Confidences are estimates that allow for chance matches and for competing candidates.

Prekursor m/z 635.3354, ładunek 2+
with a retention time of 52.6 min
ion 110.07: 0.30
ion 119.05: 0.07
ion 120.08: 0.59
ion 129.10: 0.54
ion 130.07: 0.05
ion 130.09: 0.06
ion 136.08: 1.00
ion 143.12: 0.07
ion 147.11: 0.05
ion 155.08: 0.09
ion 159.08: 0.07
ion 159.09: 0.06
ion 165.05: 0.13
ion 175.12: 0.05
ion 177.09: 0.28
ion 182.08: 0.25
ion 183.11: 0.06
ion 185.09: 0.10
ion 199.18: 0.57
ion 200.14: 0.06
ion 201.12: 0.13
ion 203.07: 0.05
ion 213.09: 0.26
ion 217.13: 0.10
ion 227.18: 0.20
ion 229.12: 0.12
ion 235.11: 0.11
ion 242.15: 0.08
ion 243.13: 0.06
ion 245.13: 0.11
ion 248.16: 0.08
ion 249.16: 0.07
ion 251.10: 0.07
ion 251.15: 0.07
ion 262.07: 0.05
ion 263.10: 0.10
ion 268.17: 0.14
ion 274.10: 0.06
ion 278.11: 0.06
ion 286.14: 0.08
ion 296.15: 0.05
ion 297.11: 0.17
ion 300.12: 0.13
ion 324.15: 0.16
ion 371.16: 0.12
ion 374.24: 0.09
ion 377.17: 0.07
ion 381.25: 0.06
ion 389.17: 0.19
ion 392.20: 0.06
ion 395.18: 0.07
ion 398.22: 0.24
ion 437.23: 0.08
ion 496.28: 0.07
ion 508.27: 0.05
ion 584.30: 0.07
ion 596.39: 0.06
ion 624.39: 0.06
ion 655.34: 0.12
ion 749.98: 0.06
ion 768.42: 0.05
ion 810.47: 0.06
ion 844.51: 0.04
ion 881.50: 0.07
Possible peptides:
* LLFIHWAPDSA - 0.99
Monoisotopic mass: 1268.6554 Da
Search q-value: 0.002
Measured neutral mass: 1268.656 Da
Peaks accounted for:
mz,ion
110.07,H immonium
120.08,F immonium
159.08,y2-18
159.09,W immonium
177.09,y2
199.18,a2
227.18,b2
274.10,y3-18
300.12,internal PDS
371.16,y4-18
374.24,b3
389.17,y4
395.18,internal HWA
398.22,internal FIH
437.23,internal IHW
508.27,internal IHWA
584.30,internal FIHW
596.39,a5
624.39,b5
810.47,b6
881.50,b7

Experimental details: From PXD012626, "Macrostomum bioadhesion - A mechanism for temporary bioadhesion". The sample originates from Macrostomum lignano. Sample details: strain: DV1. Enzyme used for proteolysis: trypsin. Precursors were fragmented using HCD; instrument: Q Exactive.